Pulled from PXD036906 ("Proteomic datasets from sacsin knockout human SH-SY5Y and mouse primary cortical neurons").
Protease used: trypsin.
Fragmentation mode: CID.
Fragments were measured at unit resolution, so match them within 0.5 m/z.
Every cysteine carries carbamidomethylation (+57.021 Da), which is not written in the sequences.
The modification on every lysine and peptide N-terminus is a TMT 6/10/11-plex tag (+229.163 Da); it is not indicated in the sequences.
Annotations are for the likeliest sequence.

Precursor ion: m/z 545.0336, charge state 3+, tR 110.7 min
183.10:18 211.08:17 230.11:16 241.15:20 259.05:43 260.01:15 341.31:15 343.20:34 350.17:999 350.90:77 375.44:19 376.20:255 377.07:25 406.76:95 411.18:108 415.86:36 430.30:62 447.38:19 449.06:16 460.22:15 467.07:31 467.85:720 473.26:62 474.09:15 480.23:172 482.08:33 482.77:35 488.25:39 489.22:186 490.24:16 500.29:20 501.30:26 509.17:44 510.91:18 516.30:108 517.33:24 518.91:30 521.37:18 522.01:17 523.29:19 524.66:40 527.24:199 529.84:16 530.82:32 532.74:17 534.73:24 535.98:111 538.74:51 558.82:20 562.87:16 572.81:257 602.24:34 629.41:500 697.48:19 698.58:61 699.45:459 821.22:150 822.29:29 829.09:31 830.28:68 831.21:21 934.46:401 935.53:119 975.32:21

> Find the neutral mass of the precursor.
The value is 1632.079 Da, the product of (m/z − 1.00728) and 3.

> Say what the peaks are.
{"y1": 376.20, "y2": 489.22, "y3": 602.24, "y4": 699.45, "y4 2+": 350.17, "y5 2+": 406.76, "y6 2+": 480.23, "b5 2+": 411.18, "b6": 934.46, "b6 2+": 467.85, "b7 2+": 516.30, "b8 2+": 572.81, "b9 2+ or y9 2+": 629.41, "y2 13C": 490.24, "b6 13C": 935.53}

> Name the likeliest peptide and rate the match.
FALLFLPIIK, very high

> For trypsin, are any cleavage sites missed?
Count: 0.

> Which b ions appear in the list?
b5, b6, b7 and b8.